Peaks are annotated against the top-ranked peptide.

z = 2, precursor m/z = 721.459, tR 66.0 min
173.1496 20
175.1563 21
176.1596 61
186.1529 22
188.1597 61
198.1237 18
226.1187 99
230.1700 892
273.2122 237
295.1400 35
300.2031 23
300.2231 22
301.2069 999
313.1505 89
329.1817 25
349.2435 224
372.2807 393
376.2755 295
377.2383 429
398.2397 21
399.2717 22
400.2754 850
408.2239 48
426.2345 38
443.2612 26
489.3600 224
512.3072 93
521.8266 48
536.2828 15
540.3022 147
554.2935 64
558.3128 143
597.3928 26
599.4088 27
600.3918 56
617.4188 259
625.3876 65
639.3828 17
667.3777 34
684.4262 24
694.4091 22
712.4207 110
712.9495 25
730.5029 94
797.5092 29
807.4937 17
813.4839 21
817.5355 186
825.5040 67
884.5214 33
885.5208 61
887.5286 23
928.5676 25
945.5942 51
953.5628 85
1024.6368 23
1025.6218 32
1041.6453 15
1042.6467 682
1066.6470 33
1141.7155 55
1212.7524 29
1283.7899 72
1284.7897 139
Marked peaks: 376.2755 y1 +K(tmt), 489.3600 y2 +L, 617.4188 y3 +Q, 730.5029 y4 +I, 817.5355 y5 +S, 945.5942 y6 +Q, 1042.6467 y7 +P, 521.8266 y7++, 1141.7155 y8 +V, 301.2069 b1 +(tmt)-A, 400.2754 b2 +V, 625.3876 b4 +PQ, 712.4207 b5 +S, 825.5040 b6 +I, 953.5628 b7 +Q, 1066.6470 b8 +L, 599.4088 y3-H2O, 600.3918 y3-NH3, 928.5676 y6-NH3, 1024.6368 y7-H2O, 1025.6218 y7-NH3, 694.4091 b5-H2O, 807.4937 b6-H2O, 273.2122 a1, 372.2807 a2, 597.3928 a4, 684.4262 a5, 797.5092 a6, 712.9495 prec-NH3++, 198.1237 int(PQ-CO), 226.1187 int(PQ), 295.1400 int(PQS-H2O), 313.1505 int(PQS), 329.1817 int(QSI), 426.2345 int(PQSI), 554.2935 int(PQSIQ), 667.3777 int(PQSIQL), 230.1700 cleaved tag
Top hit: (tmt)-AVPQSIQLK(tmt)
Estimated confidence: high, 99%
Chemical formula: C60[13C]8H118N14[15N]2O17
Bond coverage: 8 of 8
Source protein: Glycine cleavage system P protein (Gldc, Q9VH09)
Protein positions: 68-76
Protein's organism: Drosophila melanogaster
Measured neutral mass: 1440.903 Da
Order not shown by the fragments: none

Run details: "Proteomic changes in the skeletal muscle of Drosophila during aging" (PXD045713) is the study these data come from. Sample from Drosophila melanogaster. Experimental condition: run type: fraction series; strain: w1118; material: thorax (skeletal muscle), male; mixed conditions: age 1 week and 8 weeks; fraction: 2. Proteolytic enzyme: trypsin. Instrument: Orbitrap Fusion, HCD.